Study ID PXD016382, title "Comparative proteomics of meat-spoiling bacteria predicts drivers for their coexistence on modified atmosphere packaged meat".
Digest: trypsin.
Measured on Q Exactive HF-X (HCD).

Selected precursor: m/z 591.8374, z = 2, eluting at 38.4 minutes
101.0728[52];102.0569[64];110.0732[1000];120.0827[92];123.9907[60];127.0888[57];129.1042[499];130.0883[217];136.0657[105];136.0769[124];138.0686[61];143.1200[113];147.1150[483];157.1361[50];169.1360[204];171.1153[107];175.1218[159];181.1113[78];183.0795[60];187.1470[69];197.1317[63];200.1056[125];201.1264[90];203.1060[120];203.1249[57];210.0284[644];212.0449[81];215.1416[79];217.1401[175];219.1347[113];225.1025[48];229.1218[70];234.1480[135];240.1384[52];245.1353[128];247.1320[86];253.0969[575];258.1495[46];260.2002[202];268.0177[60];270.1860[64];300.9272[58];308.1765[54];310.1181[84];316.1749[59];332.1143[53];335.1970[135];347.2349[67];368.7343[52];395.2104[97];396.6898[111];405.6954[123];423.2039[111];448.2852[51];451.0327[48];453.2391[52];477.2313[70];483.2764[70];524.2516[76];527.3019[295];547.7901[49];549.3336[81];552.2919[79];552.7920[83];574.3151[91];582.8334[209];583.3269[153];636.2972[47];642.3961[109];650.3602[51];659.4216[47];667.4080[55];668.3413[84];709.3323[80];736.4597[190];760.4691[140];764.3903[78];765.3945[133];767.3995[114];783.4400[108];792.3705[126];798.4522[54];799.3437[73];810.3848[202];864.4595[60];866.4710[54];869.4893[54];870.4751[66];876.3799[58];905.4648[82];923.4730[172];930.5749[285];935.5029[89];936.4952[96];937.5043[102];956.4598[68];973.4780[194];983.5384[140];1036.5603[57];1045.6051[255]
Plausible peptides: {"HDGITANTLIK": 0.99}
PTMs: none
Formula: C51H87N15O17
Calculated monoisotopic mass: 1181.6404 Da
Mass error: +16.7 ppm
Order taken from the database: A6-N7
Fragment ions: 110.0732 [H immonium]; 253.0969 [b2]; 129.1042 [y1-H2O]; 147.1150 [y1]; 930.5749 [y9]; 1045.6051 [y10]; 130.0883 [y1-NH3]; 582.8334 [precursor-H2O^2]; 260.2002 [y2]; 810.3848 [b8]; 923.4730 [b9]; 583.3269 [precursor-NH3^2]; 760.4691 [y7]; 792.3705 [b8-H2O]; 405.6954 [b8^2]; 423.2039 [b4]; 396.6898 [b8-H2O^2]; 642.3961 [y6-NH3]; 395.2104 [a4]; 310.1181 [b3]; 905.4648 [b9-H2O]; 709.3323 [b7]; 524.2516 [b5]; 1036.5603 [b10]; 453.2391 [b9-H2O^2]; 225.1025 [a2]; 659.4216 [y6]